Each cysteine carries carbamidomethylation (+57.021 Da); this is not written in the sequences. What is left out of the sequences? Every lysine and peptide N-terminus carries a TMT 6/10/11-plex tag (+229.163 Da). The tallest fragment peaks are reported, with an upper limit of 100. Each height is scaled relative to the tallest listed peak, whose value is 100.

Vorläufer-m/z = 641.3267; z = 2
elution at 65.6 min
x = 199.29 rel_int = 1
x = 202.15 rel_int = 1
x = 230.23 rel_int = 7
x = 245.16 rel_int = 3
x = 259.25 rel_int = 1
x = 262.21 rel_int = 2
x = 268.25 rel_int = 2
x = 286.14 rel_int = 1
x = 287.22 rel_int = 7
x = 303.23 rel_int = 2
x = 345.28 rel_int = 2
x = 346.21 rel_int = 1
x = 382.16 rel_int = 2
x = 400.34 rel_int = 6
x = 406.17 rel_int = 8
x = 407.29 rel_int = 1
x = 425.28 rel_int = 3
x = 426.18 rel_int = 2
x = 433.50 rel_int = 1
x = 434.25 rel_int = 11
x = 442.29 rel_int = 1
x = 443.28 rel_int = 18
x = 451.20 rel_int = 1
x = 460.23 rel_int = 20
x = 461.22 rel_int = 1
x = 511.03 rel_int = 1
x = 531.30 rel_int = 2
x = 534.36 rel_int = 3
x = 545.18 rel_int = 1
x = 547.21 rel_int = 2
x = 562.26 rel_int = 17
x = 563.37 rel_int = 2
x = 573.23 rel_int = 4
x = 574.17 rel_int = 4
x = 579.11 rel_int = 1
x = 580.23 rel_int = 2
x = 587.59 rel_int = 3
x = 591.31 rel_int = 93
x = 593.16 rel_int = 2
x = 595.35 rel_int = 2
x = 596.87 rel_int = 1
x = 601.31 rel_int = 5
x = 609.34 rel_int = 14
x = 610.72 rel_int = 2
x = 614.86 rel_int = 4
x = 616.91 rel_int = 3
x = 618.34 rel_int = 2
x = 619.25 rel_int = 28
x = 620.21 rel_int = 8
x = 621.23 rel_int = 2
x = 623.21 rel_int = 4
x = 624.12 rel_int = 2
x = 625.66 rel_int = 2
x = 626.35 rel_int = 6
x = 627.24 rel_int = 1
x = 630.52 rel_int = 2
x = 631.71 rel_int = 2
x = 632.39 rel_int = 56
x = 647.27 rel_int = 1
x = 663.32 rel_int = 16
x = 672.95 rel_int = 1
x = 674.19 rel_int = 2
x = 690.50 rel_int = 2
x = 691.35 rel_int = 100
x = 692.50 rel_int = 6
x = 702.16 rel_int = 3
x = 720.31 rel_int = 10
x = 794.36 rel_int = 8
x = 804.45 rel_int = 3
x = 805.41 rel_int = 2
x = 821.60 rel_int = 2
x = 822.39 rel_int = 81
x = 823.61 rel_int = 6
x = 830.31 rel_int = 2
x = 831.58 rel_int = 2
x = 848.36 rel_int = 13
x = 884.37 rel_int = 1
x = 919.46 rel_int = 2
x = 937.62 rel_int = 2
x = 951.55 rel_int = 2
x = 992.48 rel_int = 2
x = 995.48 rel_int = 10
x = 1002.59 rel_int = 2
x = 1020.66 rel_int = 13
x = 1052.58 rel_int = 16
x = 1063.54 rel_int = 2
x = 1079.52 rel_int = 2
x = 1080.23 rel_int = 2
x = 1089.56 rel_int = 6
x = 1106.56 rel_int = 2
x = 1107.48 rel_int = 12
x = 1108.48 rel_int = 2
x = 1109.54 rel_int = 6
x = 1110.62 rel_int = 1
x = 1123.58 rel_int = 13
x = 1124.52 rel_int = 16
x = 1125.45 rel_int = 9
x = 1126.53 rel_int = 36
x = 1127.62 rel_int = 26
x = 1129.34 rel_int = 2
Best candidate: GFQEMPTSR (99%)
Bonds covered: 7 of 8 | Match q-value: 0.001 | Taxon: Paratrimastix pyriformis | Precursor neutral mass: 1280.639 Da | Residues whose order the peaks leave open: P6-T7
Marked peaks:
ion	m/z
y2 +SR	262.21
y4 +PT	460.23
y5 +M	591.31
y6 +E	720.31
y7 +Q	848.36
y8 +F	995.48
b1 +G	287.22
b2 +F	434.25
b3 +Q	562.26
b4 +E	691.35
b5 +M	822.39
b8 +PTS	1107.48
y2-NH3	245.16
y4-NH3	443.28
y5-H2O	573.23
b5-H2O	804.45
b7-H2O	1002.59
b8-H2O	1089.56
a2	406.17
a3	534.36
a4	663.32
a5	794.36
a7	992.48
precursor-H2O++	632.39
y4 isotope	461.22
b3 isotope	563.37
b4 isotope	692.50
b8 isotope	1108.48

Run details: The specimen is from Paratrimastix pyriformis. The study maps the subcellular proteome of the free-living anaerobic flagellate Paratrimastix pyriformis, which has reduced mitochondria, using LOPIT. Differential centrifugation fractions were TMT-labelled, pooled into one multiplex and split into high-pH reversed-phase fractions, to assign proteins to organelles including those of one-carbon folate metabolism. Experimental condition: material: cells; tmt channels: differential centrifugation subcellular fractions (LOPIT). Proteolytic enzyme: trypsin. Fragmentation was carried out by CID, with Orbitrap Fusion as the instrument. Fragment m/z values are accurate only to about 0.5.